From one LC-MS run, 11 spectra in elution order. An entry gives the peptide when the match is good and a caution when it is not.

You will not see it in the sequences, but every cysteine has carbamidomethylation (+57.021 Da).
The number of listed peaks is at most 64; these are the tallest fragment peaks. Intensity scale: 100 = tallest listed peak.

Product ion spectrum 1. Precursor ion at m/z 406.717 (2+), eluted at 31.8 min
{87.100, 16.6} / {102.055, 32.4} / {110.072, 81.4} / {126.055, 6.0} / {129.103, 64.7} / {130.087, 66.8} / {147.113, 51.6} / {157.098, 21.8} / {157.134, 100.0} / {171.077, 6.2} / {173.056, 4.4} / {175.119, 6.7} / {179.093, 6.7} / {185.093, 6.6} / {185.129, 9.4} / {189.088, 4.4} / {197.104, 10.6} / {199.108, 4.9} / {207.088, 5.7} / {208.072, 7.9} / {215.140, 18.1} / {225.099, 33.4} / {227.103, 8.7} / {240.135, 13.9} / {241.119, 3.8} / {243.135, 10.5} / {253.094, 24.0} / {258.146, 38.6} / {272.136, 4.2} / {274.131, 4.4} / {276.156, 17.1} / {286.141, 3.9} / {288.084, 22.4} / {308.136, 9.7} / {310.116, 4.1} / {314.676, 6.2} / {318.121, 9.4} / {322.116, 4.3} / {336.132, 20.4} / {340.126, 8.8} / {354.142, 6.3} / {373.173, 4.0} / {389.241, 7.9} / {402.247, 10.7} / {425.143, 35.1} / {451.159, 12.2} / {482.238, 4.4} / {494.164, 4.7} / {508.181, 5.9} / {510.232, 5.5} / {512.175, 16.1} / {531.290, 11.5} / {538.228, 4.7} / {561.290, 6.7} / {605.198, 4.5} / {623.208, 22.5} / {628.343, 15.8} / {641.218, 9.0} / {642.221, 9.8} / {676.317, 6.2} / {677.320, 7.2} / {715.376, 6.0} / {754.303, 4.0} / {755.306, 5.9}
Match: PSPEINR (75%) or other (25%)
Identified fragments: {"Imm-E": 102.055, "a2": 157.098, "y1": 175.119, "b2": 185.093, "y2-NH3": 272.136, "y5++": 314.676, "y3": 402.247, "y4": 531.290, "y5": 628.343, "y6": 715.376}

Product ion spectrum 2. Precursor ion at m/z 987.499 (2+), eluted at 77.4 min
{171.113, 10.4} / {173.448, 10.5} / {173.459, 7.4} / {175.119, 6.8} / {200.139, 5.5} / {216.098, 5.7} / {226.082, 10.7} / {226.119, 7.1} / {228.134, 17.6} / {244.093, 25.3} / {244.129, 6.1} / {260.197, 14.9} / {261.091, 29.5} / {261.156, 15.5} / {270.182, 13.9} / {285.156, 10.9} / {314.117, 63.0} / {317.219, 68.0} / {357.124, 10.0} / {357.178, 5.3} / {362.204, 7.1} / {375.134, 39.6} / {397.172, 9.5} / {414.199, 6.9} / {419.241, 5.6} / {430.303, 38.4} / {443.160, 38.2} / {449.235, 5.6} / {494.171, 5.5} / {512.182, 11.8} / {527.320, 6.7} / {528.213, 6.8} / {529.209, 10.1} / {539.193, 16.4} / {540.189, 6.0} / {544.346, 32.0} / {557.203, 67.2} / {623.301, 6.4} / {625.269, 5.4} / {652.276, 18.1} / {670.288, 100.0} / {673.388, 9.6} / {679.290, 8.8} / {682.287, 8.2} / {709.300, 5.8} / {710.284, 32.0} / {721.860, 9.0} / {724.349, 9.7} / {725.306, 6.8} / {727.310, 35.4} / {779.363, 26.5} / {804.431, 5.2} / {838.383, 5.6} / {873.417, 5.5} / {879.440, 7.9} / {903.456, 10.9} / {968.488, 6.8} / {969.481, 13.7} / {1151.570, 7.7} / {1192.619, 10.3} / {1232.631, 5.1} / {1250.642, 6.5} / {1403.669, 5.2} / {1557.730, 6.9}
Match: GLVFDGGK[Methyl]DFTVTSSSTNK (35%) or other (65%)
Identified fragments: {"b2": 171.113, "y2-NH3": 244.129, "y2": 261.156, "b3": 270.182, "y3": 362.204, "y4": 449.235, "y6": 623.301, "y14++": 721.860, "y7": 724.349, "b9": 903.456, "b11": 1151.570, "b12-H2O": 1232.631, "b12": 1250.642, "y15": 1557.730}

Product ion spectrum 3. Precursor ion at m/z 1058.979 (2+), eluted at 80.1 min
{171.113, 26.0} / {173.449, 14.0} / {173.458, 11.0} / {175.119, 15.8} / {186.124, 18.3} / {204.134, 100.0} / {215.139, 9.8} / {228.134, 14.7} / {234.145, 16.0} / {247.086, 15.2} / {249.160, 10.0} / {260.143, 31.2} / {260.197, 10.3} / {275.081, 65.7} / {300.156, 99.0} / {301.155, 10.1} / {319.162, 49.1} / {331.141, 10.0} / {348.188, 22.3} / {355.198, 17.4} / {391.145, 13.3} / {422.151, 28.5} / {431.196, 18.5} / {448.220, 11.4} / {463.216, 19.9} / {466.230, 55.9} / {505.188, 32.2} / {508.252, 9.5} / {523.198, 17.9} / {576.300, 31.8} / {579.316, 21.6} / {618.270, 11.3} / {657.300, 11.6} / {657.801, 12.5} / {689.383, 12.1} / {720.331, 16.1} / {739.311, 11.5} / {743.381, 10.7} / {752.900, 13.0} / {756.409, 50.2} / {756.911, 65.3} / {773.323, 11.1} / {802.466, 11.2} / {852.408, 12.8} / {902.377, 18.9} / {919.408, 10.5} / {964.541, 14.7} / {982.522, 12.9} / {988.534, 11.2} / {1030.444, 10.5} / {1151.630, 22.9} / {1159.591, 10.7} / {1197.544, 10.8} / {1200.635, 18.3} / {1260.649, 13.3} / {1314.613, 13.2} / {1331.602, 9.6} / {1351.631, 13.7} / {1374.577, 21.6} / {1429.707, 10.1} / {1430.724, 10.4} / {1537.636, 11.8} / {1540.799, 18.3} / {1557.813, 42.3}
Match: NCFTIEHQNTEYIFDGK via the M+1 peak (99%)
Identified fragments: {"y2-H2O": 186.124, "y2": 204.134, "a2": 247.086, "b2": 275.081, "y3-H2O": 301.155, "y3": 319.162, "b3": 422.151, "y4-H2O": 448.220, "y4": 466.230, "b4-H2O": 505.188, "IEHQ internal": 508.252, "b4": 523.198, "y5": 579.316, "b5-H2O": 618.270, "b7": 902.377, "b8": 1030.444, "y10-NH3": 1197.544, "y11": 1351.631, "b11": 1374.577, "b12": 1537.636}

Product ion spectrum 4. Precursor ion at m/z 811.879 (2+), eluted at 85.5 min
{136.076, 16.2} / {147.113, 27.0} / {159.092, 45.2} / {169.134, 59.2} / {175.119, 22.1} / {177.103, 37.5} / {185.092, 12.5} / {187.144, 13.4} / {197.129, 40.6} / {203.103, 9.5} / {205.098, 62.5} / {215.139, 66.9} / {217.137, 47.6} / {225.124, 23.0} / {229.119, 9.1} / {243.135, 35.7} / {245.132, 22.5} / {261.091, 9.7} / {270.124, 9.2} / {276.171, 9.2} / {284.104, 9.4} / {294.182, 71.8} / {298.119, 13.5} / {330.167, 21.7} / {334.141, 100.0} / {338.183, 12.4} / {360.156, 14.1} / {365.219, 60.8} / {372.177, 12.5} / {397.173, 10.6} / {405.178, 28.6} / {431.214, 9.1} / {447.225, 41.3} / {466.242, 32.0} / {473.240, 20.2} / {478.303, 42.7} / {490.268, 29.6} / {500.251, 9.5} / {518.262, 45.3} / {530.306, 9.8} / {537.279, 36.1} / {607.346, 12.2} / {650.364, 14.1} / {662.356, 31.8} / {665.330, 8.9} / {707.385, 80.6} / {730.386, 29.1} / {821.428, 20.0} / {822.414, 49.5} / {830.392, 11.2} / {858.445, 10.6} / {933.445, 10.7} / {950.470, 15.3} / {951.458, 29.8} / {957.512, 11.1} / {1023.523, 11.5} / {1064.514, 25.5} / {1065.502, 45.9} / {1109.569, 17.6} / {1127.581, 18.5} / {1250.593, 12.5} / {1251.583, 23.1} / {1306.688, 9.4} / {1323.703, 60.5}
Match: ELEWNEN[Deamidated]GLAGAYR (90%) or ELEWN[Deamidated]ENGLAGAYR (5%)
Identified fragments, taking the likeliest candidate: {"Imm-Y": 136.076, "Imm-W": 159.092, "y1": 175.119, "a2": 215.139, "b2-H2O": 225.124, "b2": 243.135, "y2": 338.183, "b3": 372.177, "y4": 466.242, "y5": 537.279, "y6": 650.364, "y7": 707.385, "y8": 822.414, "y9-H2O": 933.445, "y9": 951.458, "y10": 1065.502, "y11": 1251.583}

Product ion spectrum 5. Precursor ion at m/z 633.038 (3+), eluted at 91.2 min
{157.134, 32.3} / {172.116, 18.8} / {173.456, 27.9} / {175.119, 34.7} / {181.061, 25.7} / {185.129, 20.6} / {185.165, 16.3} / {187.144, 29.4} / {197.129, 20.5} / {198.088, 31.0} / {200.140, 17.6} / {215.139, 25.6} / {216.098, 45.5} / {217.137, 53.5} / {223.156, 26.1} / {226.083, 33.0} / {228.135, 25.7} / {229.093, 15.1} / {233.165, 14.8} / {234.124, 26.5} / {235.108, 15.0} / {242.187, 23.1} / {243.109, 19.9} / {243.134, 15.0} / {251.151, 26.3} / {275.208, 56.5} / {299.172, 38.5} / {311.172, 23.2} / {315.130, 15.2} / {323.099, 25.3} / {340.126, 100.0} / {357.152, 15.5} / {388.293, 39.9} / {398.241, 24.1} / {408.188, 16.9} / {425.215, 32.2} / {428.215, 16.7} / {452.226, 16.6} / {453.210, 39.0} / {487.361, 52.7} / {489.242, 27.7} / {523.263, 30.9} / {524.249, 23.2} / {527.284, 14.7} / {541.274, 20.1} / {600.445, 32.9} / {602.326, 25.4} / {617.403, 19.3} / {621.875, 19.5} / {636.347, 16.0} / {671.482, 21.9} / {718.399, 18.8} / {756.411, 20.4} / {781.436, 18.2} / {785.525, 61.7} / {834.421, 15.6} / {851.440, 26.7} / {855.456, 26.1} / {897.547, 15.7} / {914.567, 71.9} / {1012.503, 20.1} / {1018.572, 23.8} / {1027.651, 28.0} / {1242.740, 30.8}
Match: QNNLALGGTLENAIVIKK via the M+1 peak (99%)
Identified fragments: {"LA-CO internal": 157.134, "LA internal": 185.129, "TL-CO internal": 187.144, "TL-H2O internal": 197.129, "GGT-H2O internal": 198.088, "NL-CO internal": 200.140, "TL internal": 215.139, "GGT internal": 216.098, "b2-NH3": 226.083, "NL internal": 228.135, "NN internal": 229.093, "IK internal": 242.187, "b2": 243.109, "LE internal": 243.134, "y2": 275.208, "NLA internal": 299.172, "ENA internal": 315.130, "b3-NH3": 340.126, "b3": 357.152, "y3": 388.293, "NAIV internal": 398.241, "LENA internal": 428.215, "b4-H2O": 452.226, "b4-NH3": 453.210, "y4": 487.361, "b5-H2O": 523.263, "b5-NH3": 524.249, "b5": 541.274, "y5": 600.445, "y12++": 621.875, "b6-H2O": 636.347, "y6": 671.482, "y7": 785.525, "b9-H2O": 851.440, "y8-NH3": 897.547, "y8": 914.567, "y9": 1027.651, "y12": 1242.740}

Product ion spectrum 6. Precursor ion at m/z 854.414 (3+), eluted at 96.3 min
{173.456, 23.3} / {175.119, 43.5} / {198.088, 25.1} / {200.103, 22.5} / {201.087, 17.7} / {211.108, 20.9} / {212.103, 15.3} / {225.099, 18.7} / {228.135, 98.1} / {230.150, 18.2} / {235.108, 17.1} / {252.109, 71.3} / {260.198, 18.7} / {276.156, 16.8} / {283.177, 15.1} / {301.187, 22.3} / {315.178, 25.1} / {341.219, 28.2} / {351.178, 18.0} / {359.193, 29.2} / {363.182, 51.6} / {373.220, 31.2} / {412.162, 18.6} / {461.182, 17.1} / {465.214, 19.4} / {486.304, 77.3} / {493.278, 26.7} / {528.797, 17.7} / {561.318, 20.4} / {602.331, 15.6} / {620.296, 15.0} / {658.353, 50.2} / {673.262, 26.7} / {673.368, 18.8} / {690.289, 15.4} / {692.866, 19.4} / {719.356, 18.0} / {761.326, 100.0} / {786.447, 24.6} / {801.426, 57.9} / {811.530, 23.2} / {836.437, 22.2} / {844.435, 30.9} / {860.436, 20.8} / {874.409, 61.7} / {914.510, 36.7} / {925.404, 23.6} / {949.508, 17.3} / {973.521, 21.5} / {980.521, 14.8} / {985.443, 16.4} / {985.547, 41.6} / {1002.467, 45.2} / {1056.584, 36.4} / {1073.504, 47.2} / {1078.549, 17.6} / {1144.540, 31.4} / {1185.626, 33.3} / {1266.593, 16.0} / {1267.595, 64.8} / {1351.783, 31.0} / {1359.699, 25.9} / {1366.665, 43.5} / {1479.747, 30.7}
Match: GTGILNHSFFDYEEYKGDIPTR via the M+2 peak (90%)
Identified fragments: {"y1": 175.119, "b3-H2O": 198.088, "y3": 373.220, "y4": 486.304, "y6": 658.353, "y7": 786.447, "y8": 949.508, "y16++": 1002.467, "y9": 1078.549}

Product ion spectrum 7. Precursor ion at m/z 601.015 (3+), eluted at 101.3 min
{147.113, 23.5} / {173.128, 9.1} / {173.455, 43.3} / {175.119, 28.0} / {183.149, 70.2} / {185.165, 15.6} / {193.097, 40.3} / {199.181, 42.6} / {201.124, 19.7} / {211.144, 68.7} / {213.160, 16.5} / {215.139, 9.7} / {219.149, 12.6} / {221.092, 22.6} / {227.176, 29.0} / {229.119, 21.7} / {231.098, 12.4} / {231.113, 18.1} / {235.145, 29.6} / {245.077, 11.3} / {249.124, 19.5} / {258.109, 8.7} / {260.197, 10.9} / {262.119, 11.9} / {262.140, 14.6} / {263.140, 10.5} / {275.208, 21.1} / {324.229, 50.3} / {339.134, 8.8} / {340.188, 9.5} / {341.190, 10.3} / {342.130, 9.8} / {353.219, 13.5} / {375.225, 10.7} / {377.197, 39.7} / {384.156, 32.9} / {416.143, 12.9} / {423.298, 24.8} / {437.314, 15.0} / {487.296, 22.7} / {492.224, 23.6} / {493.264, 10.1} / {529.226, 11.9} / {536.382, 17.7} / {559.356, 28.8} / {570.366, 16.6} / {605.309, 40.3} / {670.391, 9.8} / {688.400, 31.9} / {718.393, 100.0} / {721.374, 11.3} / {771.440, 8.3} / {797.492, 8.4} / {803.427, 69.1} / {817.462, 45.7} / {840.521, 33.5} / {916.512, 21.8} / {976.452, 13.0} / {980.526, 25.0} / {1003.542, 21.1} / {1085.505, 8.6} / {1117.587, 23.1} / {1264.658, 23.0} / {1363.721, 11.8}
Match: LPIIVFNSLDEGNLKK via the M+1 peak (99%)
Identified fragments: {"y1": 147.113, "a2": 183.149, "b2": 211.144, "y2": 275.208, "b3": 324.229, "DEGN internal": 416.143, "PIIV internal": 423.298, "b4": 437.314, "b5": 536.382, "y5": 559.356, "PIIVF internal": 570.366, "y6-H2O": 670.391, "y6": 688.400, "b7": 797.492, "y7": 803.427, "y8": 916.512, "y9": 1003.542, "y10": 1117.587, "y11": 1264.658, "y12": 1363.721}

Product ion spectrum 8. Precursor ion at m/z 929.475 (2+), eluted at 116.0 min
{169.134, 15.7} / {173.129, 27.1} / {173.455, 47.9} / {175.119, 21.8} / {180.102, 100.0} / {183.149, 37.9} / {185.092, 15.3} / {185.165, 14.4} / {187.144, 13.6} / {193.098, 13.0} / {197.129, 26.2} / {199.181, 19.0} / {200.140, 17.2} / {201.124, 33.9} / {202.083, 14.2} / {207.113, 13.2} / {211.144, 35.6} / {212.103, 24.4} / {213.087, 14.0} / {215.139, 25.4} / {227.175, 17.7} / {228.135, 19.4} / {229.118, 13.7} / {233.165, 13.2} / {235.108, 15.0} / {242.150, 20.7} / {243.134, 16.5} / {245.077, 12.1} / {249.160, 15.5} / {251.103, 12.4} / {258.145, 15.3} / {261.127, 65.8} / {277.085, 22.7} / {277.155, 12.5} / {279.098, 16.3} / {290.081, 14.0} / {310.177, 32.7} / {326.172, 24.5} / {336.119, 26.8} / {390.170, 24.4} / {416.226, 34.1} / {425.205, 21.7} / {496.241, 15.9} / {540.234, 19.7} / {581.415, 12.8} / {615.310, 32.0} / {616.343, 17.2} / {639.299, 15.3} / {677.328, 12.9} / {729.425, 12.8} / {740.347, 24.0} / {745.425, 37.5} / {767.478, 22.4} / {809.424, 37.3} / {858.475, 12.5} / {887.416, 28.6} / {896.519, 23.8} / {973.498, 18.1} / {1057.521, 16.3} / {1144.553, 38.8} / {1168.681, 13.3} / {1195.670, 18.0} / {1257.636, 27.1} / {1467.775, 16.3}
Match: LM[Oxidation]EPILSGIFTVDDYK via the M+1 peak (99%)
Identified fragments: {"b2-CH4SO": 197.129, "LSG internal": 258.145, "b2": 261.127, "y2": 310.177, "b3-CH4SO": 326.172, "b3": 390.170, "y3": 425.205, "y4": 540.234, "y5": 639.299, "y6": 740.347, "y7": 887.416, "y9": 1057.521, "y10": 1144.553, "y11": 1257.636, "y13": 1467.775}

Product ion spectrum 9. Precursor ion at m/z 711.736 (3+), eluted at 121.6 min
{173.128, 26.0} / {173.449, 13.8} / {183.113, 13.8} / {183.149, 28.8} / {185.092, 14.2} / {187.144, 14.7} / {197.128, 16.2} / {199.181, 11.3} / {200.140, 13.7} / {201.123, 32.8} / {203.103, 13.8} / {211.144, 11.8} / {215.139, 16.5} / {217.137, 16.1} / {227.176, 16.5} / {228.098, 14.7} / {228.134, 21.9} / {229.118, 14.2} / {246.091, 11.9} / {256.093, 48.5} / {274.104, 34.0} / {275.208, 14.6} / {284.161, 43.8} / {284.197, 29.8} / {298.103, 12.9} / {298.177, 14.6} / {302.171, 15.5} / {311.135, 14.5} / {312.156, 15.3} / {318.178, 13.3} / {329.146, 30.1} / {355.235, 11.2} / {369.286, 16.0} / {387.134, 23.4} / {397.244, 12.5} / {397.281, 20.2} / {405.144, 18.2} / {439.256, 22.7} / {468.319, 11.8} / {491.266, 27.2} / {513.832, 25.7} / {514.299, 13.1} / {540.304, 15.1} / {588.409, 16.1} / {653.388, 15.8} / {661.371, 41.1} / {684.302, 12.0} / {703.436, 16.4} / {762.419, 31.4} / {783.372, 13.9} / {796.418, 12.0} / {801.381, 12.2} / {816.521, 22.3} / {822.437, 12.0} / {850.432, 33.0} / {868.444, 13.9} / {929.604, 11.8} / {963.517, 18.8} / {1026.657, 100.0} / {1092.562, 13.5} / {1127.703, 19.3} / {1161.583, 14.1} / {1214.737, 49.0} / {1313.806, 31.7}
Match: N[Deamidated]GTMITTVVSTPLLDTIVKK via the M+1 peak (90%)
Identified fragments: {"b3-H2O": 256.093, "b3": 274.104, "y2": 275.208, "TTV-H2O internal": 284.161, "TTV internal": 302.171, "b4-H2O": 387.134, "b4": 405.144, "PLLD internal": 439.256, "y9++": 513.832, "PLLDT internal": 540.304, "y5": 588.409, "PLLDTI internal": 653.388, "y6": 703.436, "b8-H2O": 801.381, "y7": 816.521, "y8": 929.604, "y9": 1026.657, "y10": 1127.703, "y11": 1214.737, "y12": 1313.806}

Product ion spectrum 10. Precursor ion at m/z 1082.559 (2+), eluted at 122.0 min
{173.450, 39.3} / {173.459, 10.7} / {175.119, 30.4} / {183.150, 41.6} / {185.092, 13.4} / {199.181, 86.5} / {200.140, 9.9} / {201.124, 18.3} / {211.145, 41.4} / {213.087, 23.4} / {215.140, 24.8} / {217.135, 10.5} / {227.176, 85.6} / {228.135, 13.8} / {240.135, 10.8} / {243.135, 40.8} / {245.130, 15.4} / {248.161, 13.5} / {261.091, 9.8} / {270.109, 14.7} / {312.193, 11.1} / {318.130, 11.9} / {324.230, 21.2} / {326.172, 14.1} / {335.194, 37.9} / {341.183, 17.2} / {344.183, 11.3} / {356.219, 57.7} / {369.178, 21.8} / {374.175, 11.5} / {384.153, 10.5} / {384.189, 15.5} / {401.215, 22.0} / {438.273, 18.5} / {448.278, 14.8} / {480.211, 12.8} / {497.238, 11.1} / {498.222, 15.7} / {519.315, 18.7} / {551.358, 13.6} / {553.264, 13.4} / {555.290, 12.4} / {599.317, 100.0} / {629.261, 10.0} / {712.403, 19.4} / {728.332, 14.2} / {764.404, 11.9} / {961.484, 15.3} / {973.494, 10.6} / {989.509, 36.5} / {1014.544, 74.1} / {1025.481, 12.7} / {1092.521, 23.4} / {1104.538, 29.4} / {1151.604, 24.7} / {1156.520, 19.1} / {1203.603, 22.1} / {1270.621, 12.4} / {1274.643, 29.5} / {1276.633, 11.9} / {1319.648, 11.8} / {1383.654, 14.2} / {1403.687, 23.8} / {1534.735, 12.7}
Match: ILETPILNIMNM[Oxidation]NMAISTK via the M+1 peak (65%) or ILETPILN[Deamidated]IMNM[Oxidation]NMAISTK (20%) or other (15%)
Identified fragments, taking the likeliest candidate: {"a2": 199.181, "b2": 227.176, "y2": 248.161, "TPI internal": 312.193, "PIL internal": 324.230, "LET-H2O internal": 326.172, "y3": 335.194, "LET internal": 344.183, "b3": 356.219, "PILN internal": 438.273, "y4": 448.278, "y5": 519.315, "PILNI internal": 551.358, "y7": 764.404, "y9-CH4SO": 961.484, "y9": 1025.481, "y10-CH4SO": 1092.521, "y10": 1156.520, "y12-CH4SO": 1319.648, "y12": 1383.654}

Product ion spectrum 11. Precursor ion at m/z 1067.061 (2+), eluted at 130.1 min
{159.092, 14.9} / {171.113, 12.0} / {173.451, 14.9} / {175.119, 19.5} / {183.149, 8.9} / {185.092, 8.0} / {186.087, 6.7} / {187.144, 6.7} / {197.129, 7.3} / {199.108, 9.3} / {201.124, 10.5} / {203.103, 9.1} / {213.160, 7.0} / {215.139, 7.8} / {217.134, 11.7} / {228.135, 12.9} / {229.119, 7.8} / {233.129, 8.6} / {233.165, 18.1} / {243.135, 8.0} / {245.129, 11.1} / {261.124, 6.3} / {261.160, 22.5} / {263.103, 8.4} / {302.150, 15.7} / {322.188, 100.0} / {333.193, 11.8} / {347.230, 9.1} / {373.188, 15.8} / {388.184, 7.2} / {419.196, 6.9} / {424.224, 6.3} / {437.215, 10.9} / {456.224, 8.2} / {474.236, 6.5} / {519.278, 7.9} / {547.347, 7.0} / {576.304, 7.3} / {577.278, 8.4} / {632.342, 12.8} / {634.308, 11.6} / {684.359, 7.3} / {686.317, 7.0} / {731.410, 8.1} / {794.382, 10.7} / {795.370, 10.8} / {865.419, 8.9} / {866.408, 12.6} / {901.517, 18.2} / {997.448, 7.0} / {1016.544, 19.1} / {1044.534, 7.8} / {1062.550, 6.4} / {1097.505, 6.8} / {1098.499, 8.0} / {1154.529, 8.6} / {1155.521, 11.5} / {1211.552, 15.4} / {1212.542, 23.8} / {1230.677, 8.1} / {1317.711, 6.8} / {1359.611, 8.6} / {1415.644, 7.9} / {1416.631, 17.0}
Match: TPYGWGQLTIN[Deamidated]GLVGELWK (90%)
Identified fragments: {"Imm-W": 159.092, "a2": 171.113, "b2": 199.108, "y2": 333.193, "b4": 419.196, "y5": 632.342, "y6": 731.410, "y8": 901.517, "y9": 1016.544, "y11": 1230.677}

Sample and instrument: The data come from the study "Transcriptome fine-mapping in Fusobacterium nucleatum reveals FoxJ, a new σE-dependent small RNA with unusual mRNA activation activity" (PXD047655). Taxon: Fusobacterium nucleatum subsp. nucleatum ATCC 23726. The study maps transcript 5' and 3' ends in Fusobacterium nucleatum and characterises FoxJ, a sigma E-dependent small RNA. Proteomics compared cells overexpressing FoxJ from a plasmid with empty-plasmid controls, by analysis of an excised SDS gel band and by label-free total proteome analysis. Conditions of this sample: strain: ATCC 23726; material: cells; genome: NZ_CP028109.1. Digestion: trypsin. Spectra from Orbitrap Fusion, fragmentation method HCD.